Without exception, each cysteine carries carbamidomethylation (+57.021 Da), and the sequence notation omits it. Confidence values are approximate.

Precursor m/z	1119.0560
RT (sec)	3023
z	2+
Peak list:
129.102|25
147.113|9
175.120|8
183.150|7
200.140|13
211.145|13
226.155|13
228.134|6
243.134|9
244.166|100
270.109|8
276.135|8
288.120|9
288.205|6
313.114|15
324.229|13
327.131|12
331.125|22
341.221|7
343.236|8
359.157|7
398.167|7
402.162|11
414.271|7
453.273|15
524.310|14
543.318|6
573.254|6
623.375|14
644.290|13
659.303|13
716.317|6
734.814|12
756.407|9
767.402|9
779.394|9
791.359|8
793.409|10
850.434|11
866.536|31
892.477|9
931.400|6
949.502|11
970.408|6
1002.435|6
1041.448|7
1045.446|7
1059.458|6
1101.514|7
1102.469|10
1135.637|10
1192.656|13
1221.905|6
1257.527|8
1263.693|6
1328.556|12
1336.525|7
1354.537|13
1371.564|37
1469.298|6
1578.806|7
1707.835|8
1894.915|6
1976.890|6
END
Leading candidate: (+43.01)-ASEAKEGEEAGPGDPLLEAVPK (99%)
PTMs: carbamylation on the N-terminus
Calculated mass: 2236.0859 Da
Precursor mass error: +5.1 ppm
Cleavages seen: 16 of 21
From protein: Hsp90 co-chaperone Cdc37 (CDC37, Q16543)
Residues: 348-369
Organism: Homo sapiens
Precursor neutral mass: 2236.097 Da
Order not fixed by the main ion series: A1-E3, P12-D14
Peak annotations:
129.102,y1-H2O
147.113,y1
183.150,int(PL-CO)
200.140,int(AK)
211.145,int(PL)
226.155,y2-H2O
243.134,int(LE)
244.166,y2
270.109,int(PGD)
288.120,int(SEA)
313.114,b3-H2O
324.229,int(PLL)
327.131,int(GPGD)
331.125,b3
343.236,y3
402.162,b4
414.271,y4
453.273,int(PLLE)
524.310,int(PLLEA)
543.318,y5
623.375,int(PLLEAV)
659.303,b6
716.317,b7
734.814,b15++
791.359,b16++
866.536,y8
1045.446,b10
1102.469,b11
1135.637,y11
1192.656,y12
1263.693,y13
1354.537,b14-NH3
1371.564,b14
1578.806,y16
1707.835,y17
1976.890,b20-NH3

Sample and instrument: This one is from Homo sapiens. Experimental condition: clinical group: histologically normal; time: adult; material: natural killer cells; extract: basic reversed-phase peptide fractionation; method: basic reversed-phase fractionation, LTQ Orbitrap Elite; fraction: 20. Digested with trypsin. MS/MS fragmentation: HCD.